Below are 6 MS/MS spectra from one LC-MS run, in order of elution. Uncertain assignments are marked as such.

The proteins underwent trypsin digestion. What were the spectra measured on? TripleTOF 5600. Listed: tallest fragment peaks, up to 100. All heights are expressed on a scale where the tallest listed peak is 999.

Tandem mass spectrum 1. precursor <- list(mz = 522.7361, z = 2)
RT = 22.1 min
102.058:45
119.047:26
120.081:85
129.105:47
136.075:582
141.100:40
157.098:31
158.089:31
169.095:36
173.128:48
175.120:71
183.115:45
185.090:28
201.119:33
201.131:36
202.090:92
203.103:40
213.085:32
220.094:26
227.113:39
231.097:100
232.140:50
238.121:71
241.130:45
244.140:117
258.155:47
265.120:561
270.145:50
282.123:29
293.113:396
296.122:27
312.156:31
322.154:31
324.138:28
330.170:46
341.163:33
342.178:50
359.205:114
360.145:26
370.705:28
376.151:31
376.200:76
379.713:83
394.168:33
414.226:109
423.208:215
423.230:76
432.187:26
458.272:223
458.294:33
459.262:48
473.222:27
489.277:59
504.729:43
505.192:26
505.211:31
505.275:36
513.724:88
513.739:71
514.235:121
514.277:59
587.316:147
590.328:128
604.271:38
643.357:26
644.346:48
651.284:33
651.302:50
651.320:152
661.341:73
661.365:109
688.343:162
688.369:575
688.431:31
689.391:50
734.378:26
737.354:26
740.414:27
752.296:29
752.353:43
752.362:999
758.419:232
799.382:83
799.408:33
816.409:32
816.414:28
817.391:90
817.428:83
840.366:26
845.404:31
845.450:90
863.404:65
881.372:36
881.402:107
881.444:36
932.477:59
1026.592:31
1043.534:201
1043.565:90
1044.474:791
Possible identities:
1) YETEVTM(ox)R (confidence 99%)
Peak annotations:
y1	175.120
y2	322.154
y3	423.208
y5	651.320
y6	752.362
y7	881.402
b2	293.113
b3	394.168
y2-CH4SO	258.155
y3-CH4SO	359.205
y4-CH4SO	458.272
y5-CH4SO	587.316
y6-CH4SO	688.369
y7-H2O	863.404
b3-H2O	376.151
b4-H2O	505.192
b5-H2O	604.271
a2	265.120
p-H2O++	513.739
p	1044.474
TEV-H2O internal	312.156
TEV internal	330.170
Y immonium	136.075

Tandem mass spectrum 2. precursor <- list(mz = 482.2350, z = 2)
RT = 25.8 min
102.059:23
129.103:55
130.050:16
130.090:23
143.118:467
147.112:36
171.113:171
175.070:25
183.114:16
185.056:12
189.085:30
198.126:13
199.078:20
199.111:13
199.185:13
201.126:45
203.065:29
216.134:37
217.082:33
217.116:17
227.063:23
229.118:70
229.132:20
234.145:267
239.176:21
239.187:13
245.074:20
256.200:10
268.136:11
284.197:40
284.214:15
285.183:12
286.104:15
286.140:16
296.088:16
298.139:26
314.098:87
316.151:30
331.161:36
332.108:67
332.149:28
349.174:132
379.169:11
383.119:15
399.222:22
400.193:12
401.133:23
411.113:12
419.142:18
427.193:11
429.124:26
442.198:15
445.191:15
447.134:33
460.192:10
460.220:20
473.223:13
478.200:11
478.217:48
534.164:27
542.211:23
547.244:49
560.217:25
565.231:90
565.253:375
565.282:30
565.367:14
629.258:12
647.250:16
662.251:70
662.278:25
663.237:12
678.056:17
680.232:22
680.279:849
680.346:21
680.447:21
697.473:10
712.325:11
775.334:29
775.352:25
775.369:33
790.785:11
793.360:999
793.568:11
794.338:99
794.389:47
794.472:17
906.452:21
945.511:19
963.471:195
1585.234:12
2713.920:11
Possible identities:
1) GLLDSEDSK (confidence 99%)
Peak annotations:
y1	147.112
y2	234.145
y3	349.174
y4	478.217
y5	565.253
y6	680.279
y7	793.360
y8	906.452
b2	171.113
b3	284.197
b4	399.222
y1-H2O	129.103
y2-H2O	216.134
y2-NH3	217.116
y3-H2O	331.161
y3-NH3	332.149
y5-H2O	547.244
y6-H2O	662.251
y6-NH3	663.237
y7-H2O	775.352
b7-H2O	712.325
a2	143.118
a3	256.200
p-H2O++	473.223
p	963.471
DS-CO internal	175.070
DS-H2O internal	185.056
LD-CO internal	201.126
DS internal	203.065
SE internal	217.082
LD internal	229.118
LDS-H2O internal	298.139
DSE-H2O internal	314.098
LDS internal	316.151
DSE internal	332.108
SEDS internal	419.142
LDSE internal	445.191
DSED internal	447.134

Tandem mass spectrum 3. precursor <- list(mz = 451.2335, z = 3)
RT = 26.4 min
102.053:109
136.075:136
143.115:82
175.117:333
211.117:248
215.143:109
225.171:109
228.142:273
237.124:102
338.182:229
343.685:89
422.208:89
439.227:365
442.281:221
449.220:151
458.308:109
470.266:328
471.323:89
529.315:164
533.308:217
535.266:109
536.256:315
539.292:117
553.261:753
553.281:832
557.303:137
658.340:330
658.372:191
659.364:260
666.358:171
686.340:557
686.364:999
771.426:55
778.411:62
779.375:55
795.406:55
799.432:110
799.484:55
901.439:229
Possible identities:
1) ARLESEINTYR (confidence 99%)
Peak annotations:
y1	175.117
y2	338.182
y3	439.227
y4	553.281
y5	666.358
y6	795.406
b2	228.142
b4	470.266
b5	557.303
b6	686.340
b7	799.432
y3-NH3	422.208
y4-H2O	535.266
y4-NH3	536.256
b2-NH3	211.117
b5-H2O	539.292
Y immonium	136.075

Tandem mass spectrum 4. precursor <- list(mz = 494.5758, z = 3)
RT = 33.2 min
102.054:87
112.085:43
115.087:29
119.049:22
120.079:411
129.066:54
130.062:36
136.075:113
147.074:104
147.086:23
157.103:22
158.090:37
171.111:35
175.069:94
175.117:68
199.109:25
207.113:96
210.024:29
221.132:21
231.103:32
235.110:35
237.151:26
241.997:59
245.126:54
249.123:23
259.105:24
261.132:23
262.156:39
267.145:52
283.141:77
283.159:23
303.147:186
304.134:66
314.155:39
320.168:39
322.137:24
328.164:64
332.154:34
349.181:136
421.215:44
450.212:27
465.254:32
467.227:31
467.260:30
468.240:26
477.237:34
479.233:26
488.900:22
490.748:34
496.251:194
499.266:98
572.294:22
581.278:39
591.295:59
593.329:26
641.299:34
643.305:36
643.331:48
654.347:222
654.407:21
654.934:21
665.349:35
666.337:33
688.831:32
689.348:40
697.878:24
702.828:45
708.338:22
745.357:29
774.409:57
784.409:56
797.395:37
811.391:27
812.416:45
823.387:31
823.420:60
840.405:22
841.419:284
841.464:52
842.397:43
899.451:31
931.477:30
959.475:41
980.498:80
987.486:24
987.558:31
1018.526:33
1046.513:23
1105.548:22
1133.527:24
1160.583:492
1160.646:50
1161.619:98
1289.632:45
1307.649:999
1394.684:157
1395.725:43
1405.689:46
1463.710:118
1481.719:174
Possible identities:
1) SSFYRPTFFSSR (confidence 99%)
Peak annotations:
y1	175.117
y3	349.181
y4	496.251
y5	643.331
y7	841.419
y7++	421.215
y8++	499.266
y9	1160.583
y10	1307.649
y11	1394.684
b2	175.069
b3	322.137
b5	641.299
b9	1133.527
y1-NH3	158.090
y2-NH3	245.126
y3-NH3	332.154
y4-NH3	479.233
y7-H2O	823.420
y8-NH3	980.498
y8-NH3++	490.748
y10-H2O	1289.632
y11-H2O++	688.831
b3-H2O	304.134
a2	147.074
a9	1105.548
p-NH3+++	488.900
p	1481.719
PT-CO internal	171.111
PT internal	199.109
TF internal	249.123
YR internal	320.168
F immonium	120.079
Y immonium	136.075

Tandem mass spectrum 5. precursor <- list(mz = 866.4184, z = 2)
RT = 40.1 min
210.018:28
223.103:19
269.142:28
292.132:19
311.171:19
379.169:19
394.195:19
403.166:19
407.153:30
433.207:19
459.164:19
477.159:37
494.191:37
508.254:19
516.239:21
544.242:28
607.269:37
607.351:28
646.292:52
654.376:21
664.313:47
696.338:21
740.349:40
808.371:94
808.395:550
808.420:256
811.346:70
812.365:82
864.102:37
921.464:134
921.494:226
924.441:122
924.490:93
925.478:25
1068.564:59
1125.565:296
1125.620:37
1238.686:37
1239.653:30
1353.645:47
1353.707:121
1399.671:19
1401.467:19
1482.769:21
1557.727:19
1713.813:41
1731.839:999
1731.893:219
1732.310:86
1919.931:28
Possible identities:
1) SYQDLGFIPSGFSASR (confidence 90%)
Peak annotations:
y8	808.395
y9	921.494
y10	1068.564
y11	1125.565
b4	494.191
b5	607.269
b8	924.441
b13	1399.671
b15	1557.727
b4-NH3	477.159
b6-H2O	646.292
p	1731.839
SGF internal	292.132
DLGF internal	433.207

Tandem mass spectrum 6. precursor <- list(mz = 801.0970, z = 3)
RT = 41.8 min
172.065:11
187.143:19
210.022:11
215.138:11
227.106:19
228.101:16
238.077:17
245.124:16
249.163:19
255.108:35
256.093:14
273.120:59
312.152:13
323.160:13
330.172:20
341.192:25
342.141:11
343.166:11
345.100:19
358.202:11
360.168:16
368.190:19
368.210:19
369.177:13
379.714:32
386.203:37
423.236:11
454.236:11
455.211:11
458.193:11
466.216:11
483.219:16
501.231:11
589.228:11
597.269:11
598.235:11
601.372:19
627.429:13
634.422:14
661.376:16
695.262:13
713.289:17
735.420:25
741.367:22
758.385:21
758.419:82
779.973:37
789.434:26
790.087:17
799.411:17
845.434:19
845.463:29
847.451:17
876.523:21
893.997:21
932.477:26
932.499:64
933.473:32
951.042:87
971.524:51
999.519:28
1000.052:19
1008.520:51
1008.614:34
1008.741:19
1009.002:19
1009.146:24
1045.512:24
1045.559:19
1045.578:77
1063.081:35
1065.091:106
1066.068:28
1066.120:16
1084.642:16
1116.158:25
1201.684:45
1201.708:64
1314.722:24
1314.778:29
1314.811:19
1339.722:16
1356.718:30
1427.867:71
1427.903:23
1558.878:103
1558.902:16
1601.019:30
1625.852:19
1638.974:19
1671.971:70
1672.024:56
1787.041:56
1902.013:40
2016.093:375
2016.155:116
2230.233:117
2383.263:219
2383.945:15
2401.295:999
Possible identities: unidentified